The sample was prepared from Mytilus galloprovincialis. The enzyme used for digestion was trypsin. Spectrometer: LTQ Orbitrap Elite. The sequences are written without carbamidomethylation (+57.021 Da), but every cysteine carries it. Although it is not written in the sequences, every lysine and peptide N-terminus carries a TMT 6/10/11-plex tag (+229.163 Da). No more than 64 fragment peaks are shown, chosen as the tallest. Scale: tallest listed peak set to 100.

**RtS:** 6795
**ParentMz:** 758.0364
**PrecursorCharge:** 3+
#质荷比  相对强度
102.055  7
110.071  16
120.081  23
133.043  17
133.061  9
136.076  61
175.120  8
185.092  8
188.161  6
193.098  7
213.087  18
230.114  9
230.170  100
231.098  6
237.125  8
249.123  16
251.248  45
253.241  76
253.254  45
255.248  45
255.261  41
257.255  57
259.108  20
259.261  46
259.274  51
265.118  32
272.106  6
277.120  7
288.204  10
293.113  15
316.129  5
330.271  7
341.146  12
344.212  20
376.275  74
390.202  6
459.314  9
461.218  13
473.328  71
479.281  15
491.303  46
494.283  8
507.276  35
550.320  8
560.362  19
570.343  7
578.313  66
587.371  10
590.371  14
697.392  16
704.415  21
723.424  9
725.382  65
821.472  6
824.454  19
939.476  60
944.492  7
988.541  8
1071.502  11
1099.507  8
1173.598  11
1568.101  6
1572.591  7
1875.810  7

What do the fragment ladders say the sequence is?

Precursor (3+) at m/z 758.0364: neutral mass 2271.087 Da.

y fragments, read from the C-terminus, starting with one water and one proton (19.018):
y1 376.275: +357.257 = K(+229.16)
y2 491.303: +115.028 = D
y3 590.371: +99.068 = V
y4 704.415: +114.044 = N
y 1173.598: +469.183 = an unread stretch
How far from the last y ion to MH+? 1098.50 = an unread stretch

From the N-terminus, the b series, with one proton (1.007) as its origin:
b1 344.212: +343.205 = N with the terminal +229.16
b2 507.276: +163.064 = Y
b3 578.313: +71.037 = A
b4 725.382: +147.069 = F
b5 824.454: +99.072 = V
b6 939.476: +115.022 = D
b7 1099.507: +160.031 = C(+57.02)

Together the steps give NYAFVDC<469.183>NVDK, with each open stretch written as its mass.

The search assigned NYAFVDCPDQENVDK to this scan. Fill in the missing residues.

PDQE accounts for the 469.183 gap (calc. 469.181).
Its calculated mass is 2271.088 Da, and the precursor gives 2271.087.

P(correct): 99%
Labelled peaks: tag ion = 230.17; y1 = 376.28; b3 = 578.31; b4 = 725.38; Imm-Y = 136.08; b6 = 939.48; y2 = 491.30; b2 = 507.28; Imm-F = 120.08; y4 = 704.42; b1 = 344.21; b5 = 824.45; Imm-C(cam) = 133.04; a4 = 697.39; a2 = 479.28; y3 = 590.37; int(PDQ) = 341.15; y8 = 1173.60; a3 = 550.32; b7 = 1099.51; y6-NH3 = 944.49; Imm-E = 102.06